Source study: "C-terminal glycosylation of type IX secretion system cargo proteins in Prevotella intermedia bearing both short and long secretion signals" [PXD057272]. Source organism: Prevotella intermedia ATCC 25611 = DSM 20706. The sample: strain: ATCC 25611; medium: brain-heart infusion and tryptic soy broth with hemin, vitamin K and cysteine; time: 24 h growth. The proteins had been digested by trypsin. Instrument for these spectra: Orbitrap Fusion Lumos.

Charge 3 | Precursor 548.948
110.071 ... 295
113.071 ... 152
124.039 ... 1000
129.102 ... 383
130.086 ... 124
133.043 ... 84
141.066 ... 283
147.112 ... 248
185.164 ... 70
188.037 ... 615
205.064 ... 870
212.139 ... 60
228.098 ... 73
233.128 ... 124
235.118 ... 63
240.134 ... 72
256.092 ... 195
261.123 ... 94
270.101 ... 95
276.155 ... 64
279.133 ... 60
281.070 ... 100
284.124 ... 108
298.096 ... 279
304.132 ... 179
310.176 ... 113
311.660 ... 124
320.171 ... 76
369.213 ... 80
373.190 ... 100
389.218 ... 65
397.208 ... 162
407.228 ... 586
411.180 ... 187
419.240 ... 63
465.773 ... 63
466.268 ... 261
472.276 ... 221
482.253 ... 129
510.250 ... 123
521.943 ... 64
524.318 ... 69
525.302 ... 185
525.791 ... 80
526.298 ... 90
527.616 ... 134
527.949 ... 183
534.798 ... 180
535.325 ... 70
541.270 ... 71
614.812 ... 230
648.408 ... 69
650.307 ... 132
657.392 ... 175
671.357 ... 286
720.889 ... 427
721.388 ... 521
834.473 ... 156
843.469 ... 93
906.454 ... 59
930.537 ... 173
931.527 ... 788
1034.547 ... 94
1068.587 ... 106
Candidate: GM[Oxidation]VLC[Carbamidomethyl]HPGQ[Deamidated]IKPYK
Confidence: 0.95
PTMs: oxidation on M2, carbamidomethylation on C5 and deamidation on Q9; Molecular formula: C73H117N19O20S2; Explained intensity: 62%; Bond coverage: 11 of 13; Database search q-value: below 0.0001; Source protein: Elongation factor Tu (tuf, A0A2G9IHV0); Residues: 291-304; Protein's organism: Prevotella intermedia
Fragment matches:
m/z 147.112: y1
m/z 310.176: y2
m/z 407.228: y3
m/z 535.325: y4
m/z 648.408: y5
m/z 834.473: y7
m/z 931.527: y8
m/z 466.268: y8++
m/z 1068.587: y9
m/z 534.798: y9++
m/z 614.812: y10++
m/z 671.357: y11++
m/z 720.889: y12++
m/z 205.064: b2
m/z 304.132: b3
m/z 129.102: y1-H2O
m/z 130.086: y1-NH3
m/z 389.218: y3-H2O
m/z 141.066: b2-CH4SO
m/z 240.134: b3-CH4SO
m/z 650.307: b6-CH4SO
m/z 527.616: precursor-CH4SO+++
m/z 284.124: internal-PGQ[Deamidated]
m/z 373.190: internal-VLC[Carbamidomethyl]
m/z 397.208: internal-PGQ[Deamidated]I
m/z 411.180: internal-LC[Carbamidomethyl]H
m/z 510.250: internal-VLC[Carbamidomethyl]H
m/z 525.302: internal-PGQ[Deamidated]IK
m/z 110.071: immonium H
m/z 133.043: immonium C(cam)
m/z 527.949: precursor-CH4SO+++ iso1
m/z 721.388: y12++ iso1